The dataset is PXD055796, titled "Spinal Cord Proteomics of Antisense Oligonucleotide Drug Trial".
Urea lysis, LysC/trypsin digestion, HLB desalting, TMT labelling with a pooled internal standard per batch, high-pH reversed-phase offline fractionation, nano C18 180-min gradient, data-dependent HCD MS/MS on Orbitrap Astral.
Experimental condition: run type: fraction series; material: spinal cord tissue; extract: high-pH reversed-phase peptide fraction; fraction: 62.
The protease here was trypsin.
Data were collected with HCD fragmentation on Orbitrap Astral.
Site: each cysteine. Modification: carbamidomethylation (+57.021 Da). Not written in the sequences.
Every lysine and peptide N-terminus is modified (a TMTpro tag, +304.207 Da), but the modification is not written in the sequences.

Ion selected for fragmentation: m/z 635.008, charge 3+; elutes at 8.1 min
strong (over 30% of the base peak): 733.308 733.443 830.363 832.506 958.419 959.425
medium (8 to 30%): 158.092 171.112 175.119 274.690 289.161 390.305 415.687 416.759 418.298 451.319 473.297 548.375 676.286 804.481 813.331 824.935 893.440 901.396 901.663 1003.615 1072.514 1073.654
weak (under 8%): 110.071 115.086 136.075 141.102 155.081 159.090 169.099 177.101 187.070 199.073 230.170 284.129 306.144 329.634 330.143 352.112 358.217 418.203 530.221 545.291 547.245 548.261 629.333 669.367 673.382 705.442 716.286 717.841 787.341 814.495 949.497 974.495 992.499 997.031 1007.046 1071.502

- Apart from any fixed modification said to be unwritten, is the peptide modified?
  No, none.

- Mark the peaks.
  175.119 y1+ +R; 289.161 y2+ +N; 418.203 y3+ +E; 547.245 y4+ +E; 676.286 y5+ +E; 733.308 y6+ +G; 830.363 y7+ +P; 415.687 y7++; 901.396 y8+ +A; 958.419 y9+ +G; 1071.502 y10+ +I; 418.298 b1+ +L; 733.443 b4+ +TDV; 832.506 b5+ +V; 1073.654 b8+ +IGA; 158.092 y1-NH3+; 530.221 y4-NH3+; 716.286 y6-NH3+; 813.331 y7-NH3+; 814.495 b5-H2O+; 390.305 a1+; 705.442 a4+; 629.333 prec-NH3+++; 141.102 internal AP-CO; 155.081 internal PG; 169.099 internal AP; 171.112 internal IG; 187.070 internal GE; 959.425 y9+ iso1

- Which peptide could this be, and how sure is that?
  LTDVVIGAPGEEENR, 0.99

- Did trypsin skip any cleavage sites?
  The peptide contains none.

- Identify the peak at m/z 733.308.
  Ion y6+ is the peak at m/z 733.308: the last 6 residues (GEEENR), charge 1+.

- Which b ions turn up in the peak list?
  b1, b4, b5 and b8.